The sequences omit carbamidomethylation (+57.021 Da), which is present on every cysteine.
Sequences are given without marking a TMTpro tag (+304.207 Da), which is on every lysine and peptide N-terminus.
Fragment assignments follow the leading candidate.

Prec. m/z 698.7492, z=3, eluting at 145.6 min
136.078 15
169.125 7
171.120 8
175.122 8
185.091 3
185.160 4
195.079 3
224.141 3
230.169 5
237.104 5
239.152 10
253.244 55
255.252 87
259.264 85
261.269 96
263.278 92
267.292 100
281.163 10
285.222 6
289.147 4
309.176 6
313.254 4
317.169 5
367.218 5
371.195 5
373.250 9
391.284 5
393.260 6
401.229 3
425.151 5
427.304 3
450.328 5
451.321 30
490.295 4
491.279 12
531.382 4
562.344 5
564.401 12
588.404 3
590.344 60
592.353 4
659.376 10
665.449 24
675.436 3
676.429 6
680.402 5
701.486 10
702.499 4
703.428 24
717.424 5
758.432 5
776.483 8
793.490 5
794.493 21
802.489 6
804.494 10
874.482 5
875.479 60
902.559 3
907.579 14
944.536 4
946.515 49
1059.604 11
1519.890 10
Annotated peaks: 371.195 is int QLE | 451.321 is y_1 | 491.279 is b_2 | 562.344 is a_3 | 564.401 is y_2 | 590.344 is b_3 | 659.376 is y_9-NH3²⁺ | 665.449 is y_3 | 675.436 is a_4 | 703.428 is b_4 | 776.483 is y_4-H2O | 793.490 is y_12-H2O²⁺ | 794.493 is y_4 | 802.489 is y_12²⁺ | 875.479 is b_6 | 907.579 is y_5 | 946.515 is b_7 | 1059.604 is b_8
Sequence: GEVLGDALQLETLK (firm)
Modified residues: only the fixed ones
Monoisotopic mass: 2093.2229 Da
Explained intensity: 32%
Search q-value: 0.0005
Neutral mass: 2093.226 Da
Order taken from the database: G1-E2, G5-D6

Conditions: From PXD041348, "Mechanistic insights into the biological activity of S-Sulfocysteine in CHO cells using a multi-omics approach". The sample was obtained from Cricetulus griseus. Experimental condition: run type: fraction series; strain: CHO-K1 GS; material: cells; extract: tryptic peptides, high pH reversed-phase fraction; fraction: fraction 3. Protease used: trypsin. Mass spectrometer used: timsTOF Pro.